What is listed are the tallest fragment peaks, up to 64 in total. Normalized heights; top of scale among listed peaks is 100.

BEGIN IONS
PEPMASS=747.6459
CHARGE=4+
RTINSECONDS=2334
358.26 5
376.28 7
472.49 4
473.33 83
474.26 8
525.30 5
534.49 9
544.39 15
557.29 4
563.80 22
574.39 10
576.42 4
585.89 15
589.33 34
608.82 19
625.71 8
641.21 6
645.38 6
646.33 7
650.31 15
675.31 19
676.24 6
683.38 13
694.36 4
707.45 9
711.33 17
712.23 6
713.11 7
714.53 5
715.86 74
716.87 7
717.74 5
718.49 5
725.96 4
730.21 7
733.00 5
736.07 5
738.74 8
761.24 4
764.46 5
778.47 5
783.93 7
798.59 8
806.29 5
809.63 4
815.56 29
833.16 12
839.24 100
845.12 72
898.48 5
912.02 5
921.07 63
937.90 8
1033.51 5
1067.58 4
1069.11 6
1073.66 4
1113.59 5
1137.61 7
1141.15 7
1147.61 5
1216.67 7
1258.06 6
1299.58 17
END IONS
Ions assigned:
376.28 y1
473.33 y2
544.39 y3
707.45 y4
764.46 y5
1147.61 y9
574.39 y9^2+
845.12 y12^2+
563.80 y12^3+
589.33 b3
898.48 b6
1113.59 b8
585.89 b9^2+
1299.58 b10
650.31 b10^2+
921.07 b13^2+
1069.11 b16^2+
1141.15 b18^2+
1258.06 b20^2+
358.26 y1-H2O
474.26 y2 iso1
Interpretation: [+229.1629]-ETEPPDSQGEPSK[+229.1629]PQASGYAPK[+229.1629] - very strong
PTMs: a TMT 6/10/11-plex tag on the N-terminus, a TMT 6/10/11-plex tag on K13 and a TMT 6/10/11-plex tag on K22; Molecular formula: C122[13C]12H210N29[15N]3O44; Calculated monoisotopic mass: 2986.5492 Da; Share of listed intensity explained: 46%; Neutral mass: 2986.554 Da; Residues whose order the peaks leave open: E1-E3, P4-D6, S7-Q8, P11-K13, P14-A16

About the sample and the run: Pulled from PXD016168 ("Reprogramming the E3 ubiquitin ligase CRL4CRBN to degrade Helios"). The sample derives from Homo sapiens. The sample: run type: fraction series; strain: Jurkat; material: cells; health: T-cell acute lymphoblastic leukemia cell line; time: 4 hours; tmt channels: vehicle (DMSO) x3, ALV1 1 µM, ALV2 1 µM; fraction: 3. The proteins were cleaved with trypsin. Recorded with CID fragmentation (instrument: Orbitrap Fusion Lumos). Fragment masses are of low resolution, good to about 0.5 m/z.